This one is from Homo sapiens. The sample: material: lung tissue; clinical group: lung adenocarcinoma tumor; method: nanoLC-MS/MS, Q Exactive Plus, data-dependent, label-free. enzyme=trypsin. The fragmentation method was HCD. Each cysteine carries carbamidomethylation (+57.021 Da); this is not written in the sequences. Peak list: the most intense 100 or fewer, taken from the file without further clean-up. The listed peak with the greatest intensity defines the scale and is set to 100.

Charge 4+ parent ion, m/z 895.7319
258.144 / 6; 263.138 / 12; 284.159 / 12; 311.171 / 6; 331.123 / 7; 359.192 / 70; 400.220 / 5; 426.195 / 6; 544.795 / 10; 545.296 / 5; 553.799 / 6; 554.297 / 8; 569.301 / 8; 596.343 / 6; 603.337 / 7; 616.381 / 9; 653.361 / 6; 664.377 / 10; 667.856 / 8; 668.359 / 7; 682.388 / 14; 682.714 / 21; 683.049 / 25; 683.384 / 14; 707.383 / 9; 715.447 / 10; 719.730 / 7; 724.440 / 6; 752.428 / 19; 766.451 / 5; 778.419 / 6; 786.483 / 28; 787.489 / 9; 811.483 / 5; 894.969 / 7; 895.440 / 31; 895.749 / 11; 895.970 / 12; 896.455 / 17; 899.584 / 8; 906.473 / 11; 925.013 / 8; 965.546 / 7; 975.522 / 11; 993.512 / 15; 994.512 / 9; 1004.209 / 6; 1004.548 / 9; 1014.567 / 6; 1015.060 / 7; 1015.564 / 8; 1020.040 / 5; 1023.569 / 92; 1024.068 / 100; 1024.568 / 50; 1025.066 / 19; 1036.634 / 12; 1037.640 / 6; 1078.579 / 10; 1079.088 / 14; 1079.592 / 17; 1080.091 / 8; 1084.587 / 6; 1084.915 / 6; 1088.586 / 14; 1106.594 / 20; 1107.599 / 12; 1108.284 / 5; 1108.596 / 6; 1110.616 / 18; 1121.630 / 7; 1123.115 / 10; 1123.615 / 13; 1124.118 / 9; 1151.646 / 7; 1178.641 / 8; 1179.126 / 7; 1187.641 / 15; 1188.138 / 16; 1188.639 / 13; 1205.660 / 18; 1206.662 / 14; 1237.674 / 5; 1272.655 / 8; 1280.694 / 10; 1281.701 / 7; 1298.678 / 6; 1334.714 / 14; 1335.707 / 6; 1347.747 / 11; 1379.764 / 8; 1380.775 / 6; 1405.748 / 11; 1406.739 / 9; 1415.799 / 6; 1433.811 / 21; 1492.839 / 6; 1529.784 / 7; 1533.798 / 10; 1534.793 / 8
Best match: GSLAAVAHAQSLVEAQPNVDKLVEDHLAVQSLIR selected as M+1
Confidence in the match: 0.90
Other contenders: -
PTMs: none; Formula: C156H260N46O50; Bond coverage: 19 of 33; Protein: 2-oxoglutarate dehydrogenase complex component E1 (OGDH, Q02218); Position in protein: 102-135; Protein's organism: Homo sapiens; Neutral mass: 3578.898 Da (M+1 peak); Stretches of unproven order: G1-L3, V6-H8, P17-K21, H26-L27, Q30-R34
Peak assignments:
616.381 y5
715.447 y6
786.483 y7
1036.634 y9
1151.646 y10
1280.694 y11
1379.764 y12
1492.839 y13
1023.569 y18²⁺
682.714 y18³⁺
1123.115 y20²⁺
1187.641 y21²⁺
258.144 b3
400.220 b5
707.383 b8
778.419 b9
906.473 b10
993.512 b11
1106.594 b12
553.799 b12²⁺
1205.660 b13
603.337 b13²⁺
1334.714 b14
667.856 b14²⁺
1405.748 b15
1533.798 b16
1014.567 y18-H2O²⁺
1078.579 y19-H2O²⁺
1178.641 y21-H2O²⁺
1179.126 y21-NH3²⁺
311.171 b4-H2O
1088.586 b12-H2O
544.795 b12-H2O²⁺
426.195 internal-EAQP
554.297 internal-PNVDK
545.296 b12-H2O²⁺ isotope
668.359 b14²⁺ isotope
683.049 y18³⁺ isotope
683.384 y18³⁺ 2nd isotope
787.489 y7 isotope
994.512 b11 isotope
1015.060 y18-H2O²⁺ isotope
1015.564 y18-H2O²⁺ 2nd isotope
1024.068 y18²⁺ isotope
1024.568 y18²⁺ 2nd isotope
1025.066 y18²⁺ 3rd isotope
1037.640 y9 isotope
1079.088 y19-H2O²⁺ isotope
1079.592 y19-H2O²⁺ 2nd isotope
1080.091 y19-H2O²⁺ 3rd isotope
1107.599 b12 isotope
1108.596 b12 2nd isotope
1123.615 y20²⁺ isotope
1124.118 y20²⁺ 2nd isotope
1188.138 y21²⁺ isotope
1188.639 y21²⁺ 2nd isotope
1206.662 b13 isotope
1281.701 y11 isotope
1335.707 b14 isotope
1380.775 y12 isotope
1534.793 b16 isotope